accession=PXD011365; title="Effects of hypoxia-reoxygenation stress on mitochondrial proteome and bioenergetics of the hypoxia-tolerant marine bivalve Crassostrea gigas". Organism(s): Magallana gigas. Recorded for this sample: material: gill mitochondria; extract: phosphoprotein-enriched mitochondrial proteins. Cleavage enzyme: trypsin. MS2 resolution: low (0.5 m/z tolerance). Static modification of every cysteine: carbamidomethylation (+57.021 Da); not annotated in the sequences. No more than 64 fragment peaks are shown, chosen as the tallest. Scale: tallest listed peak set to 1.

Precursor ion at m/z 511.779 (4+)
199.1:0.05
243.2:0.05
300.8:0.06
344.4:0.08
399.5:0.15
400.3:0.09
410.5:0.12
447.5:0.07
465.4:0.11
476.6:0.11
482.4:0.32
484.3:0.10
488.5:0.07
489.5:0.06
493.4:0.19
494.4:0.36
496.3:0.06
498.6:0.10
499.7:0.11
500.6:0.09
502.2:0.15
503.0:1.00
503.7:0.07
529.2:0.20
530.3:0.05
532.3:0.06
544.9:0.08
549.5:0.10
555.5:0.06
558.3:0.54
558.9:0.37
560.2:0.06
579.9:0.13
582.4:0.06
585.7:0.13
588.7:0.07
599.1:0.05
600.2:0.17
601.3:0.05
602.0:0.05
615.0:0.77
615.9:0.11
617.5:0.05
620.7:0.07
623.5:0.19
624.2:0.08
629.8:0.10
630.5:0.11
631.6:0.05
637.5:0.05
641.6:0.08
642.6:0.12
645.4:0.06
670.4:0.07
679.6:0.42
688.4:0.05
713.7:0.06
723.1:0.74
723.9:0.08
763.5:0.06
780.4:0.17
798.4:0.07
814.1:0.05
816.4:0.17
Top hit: TGLQEASEIQNEVISAVKK - 99%
PTMs: none; Calculated monoisotopic mass: 2043.0848 Da; Backbone bonds with an ion: 7 of 18; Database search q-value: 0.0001; Residues whose order the peaks leave open: T1-A6, N11-V13, S15-K19
Fragment ions: y11 3+ at 410.5 | b9 2+ at 465.4 | y13 3+ at 482.4 | y9 2+ at 494.4 | b5 or b10 2+ at 529.2 | y5 at 532.3 | y10 2+ at 558.3 | b6 at 600.2 | b6 isotope at 601.3 | y11 2+ at 615.0 | y6 at 645.4 | y12 2+ at 679.6 | y13 2+ at 723.1 | b8-H2O at 798.4 | b8 at 816.4